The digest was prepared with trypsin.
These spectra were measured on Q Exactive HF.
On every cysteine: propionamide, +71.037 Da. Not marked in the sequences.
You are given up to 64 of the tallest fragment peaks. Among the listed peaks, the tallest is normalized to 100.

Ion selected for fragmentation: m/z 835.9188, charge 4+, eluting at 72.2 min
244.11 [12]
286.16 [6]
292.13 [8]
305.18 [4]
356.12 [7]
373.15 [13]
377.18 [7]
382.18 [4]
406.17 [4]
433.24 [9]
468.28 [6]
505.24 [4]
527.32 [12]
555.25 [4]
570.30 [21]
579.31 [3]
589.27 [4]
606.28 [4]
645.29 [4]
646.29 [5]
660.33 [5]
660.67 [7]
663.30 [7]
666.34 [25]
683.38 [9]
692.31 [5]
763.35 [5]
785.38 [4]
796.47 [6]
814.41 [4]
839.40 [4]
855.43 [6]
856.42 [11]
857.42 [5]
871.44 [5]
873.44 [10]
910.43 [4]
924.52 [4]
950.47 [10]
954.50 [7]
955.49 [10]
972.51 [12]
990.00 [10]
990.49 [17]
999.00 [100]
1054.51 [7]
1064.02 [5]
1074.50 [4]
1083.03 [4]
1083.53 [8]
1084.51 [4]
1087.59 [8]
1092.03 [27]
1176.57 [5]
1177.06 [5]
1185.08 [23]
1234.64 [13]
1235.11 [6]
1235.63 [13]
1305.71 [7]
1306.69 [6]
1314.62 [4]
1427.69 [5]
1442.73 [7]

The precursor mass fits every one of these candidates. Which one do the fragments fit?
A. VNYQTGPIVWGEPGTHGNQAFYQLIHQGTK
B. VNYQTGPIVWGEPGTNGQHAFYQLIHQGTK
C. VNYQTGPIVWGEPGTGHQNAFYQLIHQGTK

Result: B, VNYQTGPIVWGEPGTNGQHAFYQLIHQGTK. Totals of matched b and y ions: 21 for A, 23 for B and 21 for C.

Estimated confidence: secure, 99%
Assigned peaks: 305.18 = y3 +GTK | 433.24 = y4 +Q | 570.30 = y5 +H | 683.38 = y6 +I | 796.47 = y7 +L | 924.52 = y8 +Q | 1087.59 = y9 +Y | 1234.64 = y10 +F | 1305.71 = y11 +A | 1442.73 = y12 +H | 814.41 = y14++ +GQ | 871.44 = y15++ +N | 950.47 = y17++ +GT | 999.00 = y18++ +P | 666.34 = y18+++ | 1092.03 = y20++ +GE | 1185.08 = y21++ +W | 377.18 = b3 +VNY | 505.24 = b4 +Q | 606.28 = b5 +T | 663.30 = b6 +G | 873.44 = b8 +PI | 972.51 = b9 +V | 990.00 = y18-H2O++ | 990.49 = y18-NH3++ | 1054.51 = y19-H2O++ | 1083.03 = y20-H2O++ | 1083.53 = y20-NH3++ | 1176.57 = y21-NH3++ | 645.29 = b6-H2O | 646.29 = b6-NH3 | 855.43 = b8-H2O | 856.42 = b8-NH3 | 954.50 = b9-H2O | 955.49 = b9-NH3 | 244.11 = internal WG | 286.16 = internal VW | 292.13 = internal YQ | 373.15 = internal WGE | 382.18 = internal AFY | 406.17 = internal NYQ | 555.25 = internal PGTNGQ | 1235.63 = y10 M+1